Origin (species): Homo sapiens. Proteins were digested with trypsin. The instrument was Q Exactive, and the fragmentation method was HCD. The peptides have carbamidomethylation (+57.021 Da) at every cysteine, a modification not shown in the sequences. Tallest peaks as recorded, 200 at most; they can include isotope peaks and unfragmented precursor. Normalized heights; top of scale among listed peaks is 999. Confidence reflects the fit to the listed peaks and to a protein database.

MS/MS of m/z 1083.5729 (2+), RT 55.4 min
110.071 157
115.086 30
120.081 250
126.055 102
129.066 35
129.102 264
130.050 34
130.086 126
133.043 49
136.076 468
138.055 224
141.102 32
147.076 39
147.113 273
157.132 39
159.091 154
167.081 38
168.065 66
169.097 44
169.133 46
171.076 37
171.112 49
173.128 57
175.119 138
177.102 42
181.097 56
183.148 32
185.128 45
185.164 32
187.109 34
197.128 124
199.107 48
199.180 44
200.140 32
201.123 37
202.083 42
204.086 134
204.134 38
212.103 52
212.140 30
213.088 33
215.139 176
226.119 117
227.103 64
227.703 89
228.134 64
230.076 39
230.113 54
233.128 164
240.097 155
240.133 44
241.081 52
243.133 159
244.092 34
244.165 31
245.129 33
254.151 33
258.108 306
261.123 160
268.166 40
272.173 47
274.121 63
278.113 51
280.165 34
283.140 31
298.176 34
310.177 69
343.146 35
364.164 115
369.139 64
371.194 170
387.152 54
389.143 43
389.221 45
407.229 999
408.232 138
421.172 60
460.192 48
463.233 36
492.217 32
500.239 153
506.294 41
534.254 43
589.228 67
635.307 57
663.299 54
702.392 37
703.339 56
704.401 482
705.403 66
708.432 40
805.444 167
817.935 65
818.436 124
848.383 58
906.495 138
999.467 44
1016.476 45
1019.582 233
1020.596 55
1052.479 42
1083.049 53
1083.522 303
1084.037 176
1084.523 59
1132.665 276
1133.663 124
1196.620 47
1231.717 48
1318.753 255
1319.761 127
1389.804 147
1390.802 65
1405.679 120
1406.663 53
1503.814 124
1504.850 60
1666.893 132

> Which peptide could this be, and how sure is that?
LEQEYNASVILTTPTVPYK
Estimated confidence: confident, 99%
Also possible: nothing close

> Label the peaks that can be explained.
147.113 y1+; 310.177 y2+; 407.229 y3+; 506.294 y4+; 704.401 y6+; 805.444 y7+; 906.495 y8+; 1019.582 y9+; 1132.665 y10+; 1231.717 y11+; 1318.753 y12+; 1389.804 y13+; 1503.814 y14+; 1666.893 y15+; 243.133 b2+; 371.194 b3+; 500.239 b4+; 663.299 b5+; 848.383 b7+; 129.102 y1-H2O+; 130.086 y1-NH3+; 389.221 y3-H2O+; 1016.476 b9-H2O+; 215.139 a2+; 635.307 a5+; 169.097 internal-SV-H2O; 169.133 internal-VP-CO; 171.112 internal-TP-CO; 173.128 internal-TV-CO; 181.097 internal-TP-H2O; 187.109 internal-SV; 197.128 internal-VP; 199.107 internal-TP; 201.123 internal-TV; 230.113 internal-EQ-CO; 233.128 internal-PY-CO; 240.097 internal-EQ-H2O; 258.108 internal-EQ; 261.123 internal-PY; 278.113 internal-YN; 280.165 internal-PTV-H2O; 298.176 internal-PTV; 369.139 internal-EQE-H2O; 387.152 internal-EQE; 421.172 internal-QEY; 136.076 Y immonium; 408.232 y3+ isotope; 705.403 y6+ isotope; 1133.663 y10+ isotope; 1319.761 y12+ isotope; 1390.802 y13+ isotope

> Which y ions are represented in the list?
y1, y2, y3, y4, y6, y7, y8, y9, y10, y11, y12, y13, y14 and y15.